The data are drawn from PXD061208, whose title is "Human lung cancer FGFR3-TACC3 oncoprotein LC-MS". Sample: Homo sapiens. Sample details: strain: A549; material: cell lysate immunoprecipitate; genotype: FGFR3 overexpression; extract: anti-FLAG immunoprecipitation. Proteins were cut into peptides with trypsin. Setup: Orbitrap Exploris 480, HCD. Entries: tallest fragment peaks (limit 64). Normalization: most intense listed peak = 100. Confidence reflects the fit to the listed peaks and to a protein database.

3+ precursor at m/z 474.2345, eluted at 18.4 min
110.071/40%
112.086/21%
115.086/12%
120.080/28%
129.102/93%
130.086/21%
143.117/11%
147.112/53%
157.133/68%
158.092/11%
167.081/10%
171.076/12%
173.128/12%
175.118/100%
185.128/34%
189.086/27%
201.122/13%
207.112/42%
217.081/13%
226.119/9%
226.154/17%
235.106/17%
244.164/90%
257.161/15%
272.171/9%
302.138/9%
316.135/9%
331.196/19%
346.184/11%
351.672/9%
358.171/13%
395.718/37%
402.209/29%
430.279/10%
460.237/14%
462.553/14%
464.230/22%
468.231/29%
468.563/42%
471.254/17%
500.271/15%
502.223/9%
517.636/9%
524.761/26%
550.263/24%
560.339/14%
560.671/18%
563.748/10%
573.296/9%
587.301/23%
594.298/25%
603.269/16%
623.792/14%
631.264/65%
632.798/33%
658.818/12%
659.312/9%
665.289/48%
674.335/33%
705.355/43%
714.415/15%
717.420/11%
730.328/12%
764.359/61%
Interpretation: SEREEVSSWRR
Probability: 0.99
PTMs: none | Calculated mass: 1419.6855 Da | Mass error: -2.7 ppm | Backbone bonds with an ion: 6 of 10 | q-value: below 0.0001 | Source protein: Eukaryotic translation initiation factor 3 subunit A (EIF3A, Q14152) | Organism: Homo sapiens | Order not shown by the fragments: S1-E2, S7-R10
Assignments:
112.086,Imm-R-NH3
158.092,y1-NH3
175.118,y1
189.086,a2
217.081,b2
316.135,b5 2+
346.184,y5 2+
395.718,y6 2+
402.209,y9 3+
460.237,y7 2+
468.231,precursor-H2O 3+
468.563,precursor-NH3 3+
500.271,y3-NH3
502.223,b4
524.761,y8 2+
587.301,y4-NH3
594.298,y9-NH3 2+
603.269,a5
623.792,b10 2+
631.264,b5
658.818,y10-NH3 2+
674.335,y5-NH3
730.328,b6